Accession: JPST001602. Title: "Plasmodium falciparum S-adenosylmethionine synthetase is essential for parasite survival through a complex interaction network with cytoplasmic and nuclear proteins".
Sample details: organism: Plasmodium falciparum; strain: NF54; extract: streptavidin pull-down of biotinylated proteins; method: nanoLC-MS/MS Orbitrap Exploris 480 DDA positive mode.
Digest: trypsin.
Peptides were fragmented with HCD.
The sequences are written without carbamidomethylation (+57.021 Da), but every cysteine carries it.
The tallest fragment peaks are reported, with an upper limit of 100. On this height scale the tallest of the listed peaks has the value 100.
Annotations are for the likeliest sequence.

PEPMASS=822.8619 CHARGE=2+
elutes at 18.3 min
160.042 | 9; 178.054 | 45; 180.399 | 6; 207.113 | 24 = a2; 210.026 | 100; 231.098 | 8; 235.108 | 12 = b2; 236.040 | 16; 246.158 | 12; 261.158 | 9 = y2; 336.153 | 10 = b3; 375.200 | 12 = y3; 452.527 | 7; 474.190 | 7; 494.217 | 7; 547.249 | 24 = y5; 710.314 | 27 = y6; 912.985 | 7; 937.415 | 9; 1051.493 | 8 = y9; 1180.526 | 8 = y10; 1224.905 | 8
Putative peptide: AYTEENNIYGDNNK
ID confidence: almost certain
Chemical formula: C69H101N19O28
Precursor error: +1.8 ppm
Backbone bonds with an ion: 8 of 13
Order taken from the database: A1-Y2, N6-I8, G10-D11, N13-K14